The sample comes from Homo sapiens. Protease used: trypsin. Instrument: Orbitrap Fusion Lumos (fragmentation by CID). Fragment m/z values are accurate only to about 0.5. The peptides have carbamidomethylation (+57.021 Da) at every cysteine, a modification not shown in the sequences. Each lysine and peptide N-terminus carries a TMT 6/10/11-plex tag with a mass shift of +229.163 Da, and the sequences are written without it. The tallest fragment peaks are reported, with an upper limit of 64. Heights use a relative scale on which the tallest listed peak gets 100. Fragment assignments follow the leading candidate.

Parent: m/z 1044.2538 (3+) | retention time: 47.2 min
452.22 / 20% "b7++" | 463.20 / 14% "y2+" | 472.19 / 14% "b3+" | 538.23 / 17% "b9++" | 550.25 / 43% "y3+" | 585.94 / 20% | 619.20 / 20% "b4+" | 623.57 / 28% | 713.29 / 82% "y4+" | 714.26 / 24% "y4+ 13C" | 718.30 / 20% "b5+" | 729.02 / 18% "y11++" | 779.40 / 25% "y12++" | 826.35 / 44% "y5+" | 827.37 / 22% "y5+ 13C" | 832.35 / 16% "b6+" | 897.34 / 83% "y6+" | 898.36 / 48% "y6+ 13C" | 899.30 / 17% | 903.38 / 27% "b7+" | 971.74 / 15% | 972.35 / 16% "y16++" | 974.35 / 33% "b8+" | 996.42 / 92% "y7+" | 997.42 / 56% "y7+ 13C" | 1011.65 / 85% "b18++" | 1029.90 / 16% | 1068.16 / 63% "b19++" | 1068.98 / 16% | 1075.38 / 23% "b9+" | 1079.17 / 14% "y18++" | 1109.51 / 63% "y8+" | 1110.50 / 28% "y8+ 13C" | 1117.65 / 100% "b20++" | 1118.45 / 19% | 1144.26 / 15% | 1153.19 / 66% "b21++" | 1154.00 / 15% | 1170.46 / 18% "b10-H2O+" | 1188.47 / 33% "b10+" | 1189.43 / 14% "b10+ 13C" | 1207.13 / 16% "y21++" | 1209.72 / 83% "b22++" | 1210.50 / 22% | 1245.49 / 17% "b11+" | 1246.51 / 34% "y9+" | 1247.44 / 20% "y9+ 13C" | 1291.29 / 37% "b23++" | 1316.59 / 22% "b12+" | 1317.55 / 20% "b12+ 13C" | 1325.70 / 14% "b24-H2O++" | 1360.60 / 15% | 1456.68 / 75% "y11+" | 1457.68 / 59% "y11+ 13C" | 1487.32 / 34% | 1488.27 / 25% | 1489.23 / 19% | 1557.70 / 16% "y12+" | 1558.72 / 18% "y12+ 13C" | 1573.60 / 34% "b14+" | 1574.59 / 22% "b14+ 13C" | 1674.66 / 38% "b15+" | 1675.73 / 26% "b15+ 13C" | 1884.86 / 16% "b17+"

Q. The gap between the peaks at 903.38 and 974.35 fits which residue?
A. The gap amounts to 70.97; the matching residue is alanine (A) at residue mass 71.04.

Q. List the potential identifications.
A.
1. NGAFVNAATLGAQETPLHLVALYSSK, probability 99%

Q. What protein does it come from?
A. Rabankyrin-5 (ANKFY1, Q9P2R3), residues 311 to 336.